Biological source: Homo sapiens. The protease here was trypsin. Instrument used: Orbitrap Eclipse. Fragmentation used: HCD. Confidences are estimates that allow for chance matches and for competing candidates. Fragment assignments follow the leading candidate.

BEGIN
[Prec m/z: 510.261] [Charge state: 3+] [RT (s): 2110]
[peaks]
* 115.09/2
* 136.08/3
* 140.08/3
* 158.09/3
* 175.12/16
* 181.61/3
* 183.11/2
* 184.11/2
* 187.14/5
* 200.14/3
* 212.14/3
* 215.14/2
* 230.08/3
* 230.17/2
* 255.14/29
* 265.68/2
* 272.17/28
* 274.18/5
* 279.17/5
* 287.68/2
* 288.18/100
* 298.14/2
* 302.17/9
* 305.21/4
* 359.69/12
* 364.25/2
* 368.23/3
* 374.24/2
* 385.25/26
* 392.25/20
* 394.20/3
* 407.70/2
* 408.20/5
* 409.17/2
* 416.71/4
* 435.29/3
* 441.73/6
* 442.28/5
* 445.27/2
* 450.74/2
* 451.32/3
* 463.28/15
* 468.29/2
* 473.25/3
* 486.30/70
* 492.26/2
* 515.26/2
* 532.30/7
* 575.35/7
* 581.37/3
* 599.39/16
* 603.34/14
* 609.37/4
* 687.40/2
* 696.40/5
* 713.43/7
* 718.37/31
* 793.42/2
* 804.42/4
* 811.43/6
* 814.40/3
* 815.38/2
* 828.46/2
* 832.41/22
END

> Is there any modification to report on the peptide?
Yes. Reportable: a TMTpro tag on the N-terminus and phosphorylation on S3.

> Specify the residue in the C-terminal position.
Arginine (R).

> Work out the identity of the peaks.
175.12 [y1 +R], 272.17 [y2 +P], 385.25 [y3 +L], 486.30 [y4 +T], 599.39 [y5 +L], 713.43 [y6 +N], 828.46 [y7 +D], 392.25 [b1 +[TMTpro]-S], 463.28 [b2 +A], 158.09 [y1-NH3], 255.14 [y2-NH3], 368.23 [y3-NH3], 468.29 [y4-H2O], 581.37 [y5-H2O], 696.40 [y6-NH3], 811.43 [y7-NH3], 441.73 [y8-NH3++], 445.27 [b2-H2O], 532.30 [b3-H3PO4], 603.34 [b4-H3PO4], 718.37 [b5-H3PO4], 832.41 [b6-H3PO4], 364.25 [a1], 435.29 [a2], 187.14 [internal-LT-CO], 215.14 [internal-LT], 230.08 [internal-DN], 305.21 [intact tag]

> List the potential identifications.
* [TMTpro]-SAS[Phospho]ADNLTLPR, probability 99%